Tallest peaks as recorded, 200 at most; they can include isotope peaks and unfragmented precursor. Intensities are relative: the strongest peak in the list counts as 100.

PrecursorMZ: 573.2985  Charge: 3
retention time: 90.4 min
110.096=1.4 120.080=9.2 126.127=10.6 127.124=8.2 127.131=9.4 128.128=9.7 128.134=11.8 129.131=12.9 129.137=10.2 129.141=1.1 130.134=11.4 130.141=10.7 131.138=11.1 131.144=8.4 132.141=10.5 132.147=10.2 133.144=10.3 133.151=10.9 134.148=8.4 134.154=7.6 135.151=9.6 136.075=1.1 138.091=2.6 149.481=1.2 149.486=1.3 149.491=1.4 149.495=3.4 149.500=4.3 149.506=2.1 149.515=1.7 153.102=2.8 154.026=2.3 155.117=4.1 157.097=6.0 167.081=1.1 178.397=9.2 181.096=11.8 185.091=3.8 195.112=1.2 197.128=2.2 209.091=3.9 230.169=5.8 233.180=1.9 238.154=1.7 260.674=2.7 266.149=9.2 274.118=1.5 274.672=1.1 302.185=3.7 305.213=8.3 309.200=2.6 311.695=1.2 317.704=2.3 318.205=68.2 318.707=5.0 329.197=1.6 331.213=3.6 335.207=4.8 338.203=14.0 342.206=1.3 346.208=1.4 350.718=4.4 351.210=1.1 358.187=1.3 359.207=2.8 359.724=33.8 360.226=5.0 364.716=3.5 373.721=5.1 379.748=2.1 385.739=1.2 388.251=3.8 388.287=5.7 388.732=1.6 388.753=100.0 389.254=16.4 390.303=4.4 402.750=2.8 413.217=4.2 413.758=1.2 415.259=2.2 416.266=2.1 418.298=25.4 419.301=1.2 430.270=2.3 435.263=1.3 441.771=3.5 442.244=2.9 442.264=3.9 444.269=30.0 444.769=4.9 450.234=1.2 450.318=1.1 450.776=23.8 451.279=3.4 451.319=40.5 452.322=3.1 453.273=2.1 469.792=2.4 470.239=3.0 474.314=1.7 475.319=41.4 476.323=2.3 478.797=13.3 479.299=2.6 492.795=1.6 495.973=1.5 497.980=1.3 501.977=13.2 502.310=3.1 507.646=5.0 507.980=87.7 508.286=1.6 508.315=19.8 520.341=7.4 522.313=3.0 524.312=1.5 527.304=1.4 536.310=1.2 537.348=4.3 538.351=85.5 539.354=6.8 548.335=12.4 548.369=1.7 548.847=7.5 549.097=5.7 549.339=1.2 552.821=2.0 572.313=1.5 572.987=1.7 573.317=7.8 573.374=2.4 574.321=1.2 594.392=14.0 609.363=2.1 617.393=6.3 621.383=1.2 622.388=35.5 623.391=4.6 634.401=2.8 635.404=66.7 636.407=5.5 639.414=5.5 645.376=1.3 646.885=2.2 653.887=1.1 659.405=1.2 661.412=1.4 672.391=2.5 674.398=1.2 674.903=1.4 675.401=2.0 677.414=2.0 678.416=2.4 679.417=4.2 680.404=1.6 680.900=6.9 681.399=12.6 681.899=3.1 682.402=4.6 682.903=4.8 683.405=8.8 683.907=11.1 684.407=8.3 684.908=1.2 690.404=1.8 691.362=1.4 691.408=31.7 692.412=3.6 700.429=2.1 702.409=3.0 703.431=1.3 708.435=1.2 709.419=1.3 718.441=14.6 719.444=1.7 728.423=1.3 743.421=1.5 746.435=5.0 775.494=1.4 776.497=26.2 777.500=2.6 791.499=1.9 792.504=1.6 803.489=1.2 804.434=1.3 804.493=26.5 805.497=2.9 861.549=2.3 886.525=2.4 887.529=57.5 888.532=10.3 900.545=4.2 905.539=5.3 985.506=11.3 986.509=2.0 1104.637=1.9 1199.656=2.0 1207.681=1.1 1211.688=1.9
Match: [TMTpro]-LGFS[Phospho]LT[Phospho]PSK[TMTpro] - almost certain
Modifications: a TMTpro tag on the N-terminus, phosphorylation on S4, phosphorylation on T6 and a TMTpro tag on K9
Theoretical neutral mass: 1716.8750 Da
Matched intensity: 49%
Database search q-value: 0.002
Protein: Coilin (COIL, P38432)
Location: 298-306
Residues the ladder does not order: S4-T6
Explained peaks:
* 451.319 = y1
* 538.351 = y2
* 635.404 = y3
* 318.205 = y3++
* 418.298 = b1
* 475.319 = b2
* 622.388 = b3
* 520.341 = y2-H2O
* 260.674 = y2-H2O++
* 617.393 = y3-H2O
* 309.200 = y3-H2O++
* 718.441 = y4-H3PO4
* 359.724 = y4-H3PO4++
* 691.408 = b4-H3PO4
* 804.493 = b5-H3PO4
* 985.506 = b6-H3PO4
* 390.303 = a1
* 594.392 = a3
* 157.097 = int(PS-CO)
* 167.081 = int(PS-H2O)
* 185.091 = int(PS)
* 120.080 = immonium F
* 305.213 = whole tag
* 126.127 = tag reporter
* 127.124 = tag reporter
* 127.131 = tag reporter
* 128.128 = tag reporter
* 128.134 = tag reporter
* 129.131 = tag reporter
* 129.137 = tag reporter
* 129.141 = tag reporter
* 130.134 = tag reporter
* 130.141 = tag reporter
* 131.138 = tag reporter
* 131.144 = tag reporter
* 132.141 = tag reporter
* 132.147 = tag reporter
* 133.144 = tag reporter
* 133.151 = tag reporter
* 134.148 = tag reporter
* 134.154 = tag reporter
* 135.151 = tag reporter
* 318.707 = y3++ 13C
* 360.226 = y4-H3PO4++ 13C
* 419.301 = b1 13C
* 452.322 = y1 13C
* 476.323 = b2 13C
* 539.354 = y2 13C
* 623.391 = b3 13C
* 636.407 = y3 13C
* 692.412 = b4-H3PO4 13C
* 719.444 = y4-H3PO4 13C
* 805.497 = b5-H3PO4 13C
* 986.509 = b6-H3PO4 13C

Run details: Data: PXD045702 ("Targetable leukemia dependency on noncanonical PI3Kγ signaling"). The specimen is from Homo sapiens. Urea lysis, reduction/alkylation, LysC/trypsin digestion, TMTpro-18plex labelling, Fe-NTA phosphopeptide enrichment (mini-phos), StageTip desalting; nanoLC on Accucore C18 column, Orbitrap Fusion Lumos with FAIMSpro, high-resolution MS2. Conditions of this sample: extract: phosphopeptide enrichment (Fe-NTA). Proteolysis: trypsin. Measured on Orbitrap Fusion Lumos (HCD).